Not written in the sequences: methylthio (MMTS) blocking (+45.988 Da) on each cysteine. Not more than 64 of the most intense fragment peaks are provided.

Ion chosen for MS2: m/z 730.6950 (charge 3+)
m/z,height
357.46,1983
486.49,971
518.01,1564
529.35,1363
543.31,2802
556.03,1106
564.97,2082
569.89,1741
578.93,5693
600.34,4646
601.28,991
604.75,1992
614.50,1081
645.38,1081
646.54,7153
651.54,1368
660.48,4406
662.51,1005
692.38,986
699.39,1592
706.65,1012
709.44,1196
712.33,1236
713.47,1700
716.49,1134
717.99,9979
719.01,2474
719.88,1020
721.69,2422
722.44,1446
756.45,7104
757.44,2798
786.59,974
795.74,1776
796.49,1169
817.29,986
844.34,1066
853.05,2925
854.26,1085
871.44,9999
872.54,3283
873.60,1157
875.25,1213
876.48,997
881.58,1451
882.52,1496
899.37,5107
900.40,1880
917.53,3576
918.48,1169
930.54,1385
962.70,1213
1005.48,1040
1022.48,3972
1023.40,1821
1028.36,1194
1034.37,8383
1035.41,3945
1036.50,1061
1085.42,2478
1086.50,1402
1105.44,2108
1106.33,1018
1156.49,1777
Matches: {"LKQDEN[+0.9840]GLWAYDGVNEPIK": "75%", "LKQ[+0.9840]DENGLWAYDGVNEPIK": "10%"}
Protein match: Uncharacterized protein (BEMITA_LOCUS6364, A0A9P0F0Z5)
Taxon: Bemisia tabaci
Measured neutral mass: 2189.063 Da
Fragment matches for the leading candidate: [(600.34, "y5"), (699.39, "y6"), (756.45, "y7"), (871.44, "y8"), (1034.37, "y9"), (518.01, "y9^2"), (1105.44, "y10"), (646.54, "y11^2"), (899.37, "b8"), (1085.42, "b9"), (543.31, "b9^2"), (1156.49, "b10"), (578.93, "b10^2"), (660.48, "b11^2"), (717.99, "b12^2"), (795.74, "b14^2"), (853.05, "b15^2"), (917.53, "b16^2"), (1022.48, "b18^2"), (712.33, "b6-NH3"), (569.89, "b10-H2O^2"), (601.28, "y5 iso1"), (757.44, "y7 iso1"), (872.54, "y8 iso1"), (900.40, "b8 iso1"), (1035.41, "y9 iso1"), (1086.50, "b9 iso1"), (1106.33, "y10 iso1")]

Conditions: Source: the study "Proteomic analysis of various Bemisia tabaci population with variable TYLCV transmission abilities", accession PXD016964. In terms of species, the sample is from Bemisia tabaci. The sample: material: whole adult insects; medium: cotton seedlings. The enzyme used for digestion was trypsin. Instrument of acquisition: LTQ Orbitrap Velos. MS2 resolution: low (0.5 m/z tolerance).